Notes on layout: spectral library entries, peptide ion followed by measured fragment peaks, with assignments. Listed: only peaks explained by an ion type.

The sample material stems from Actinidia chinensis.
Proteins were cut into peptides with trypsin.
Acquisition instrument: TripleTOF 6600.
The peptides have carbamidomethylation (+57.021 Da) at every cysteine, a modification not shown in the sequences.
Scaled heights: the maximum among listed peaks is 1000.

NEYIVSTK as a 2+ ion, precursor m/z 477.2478
136.076   45 Imm-Y
147.109   114 y1
216.096   227 a2
226.080   105 b2-18
244.090   324 b2
335.193   209 y3
434.257   342 y4
468.730   91 precursor-17^2
520.236   68 b4
547.354   477 y5
710.404   1000 y6
839.450   114 y7
Chance of being right: 99%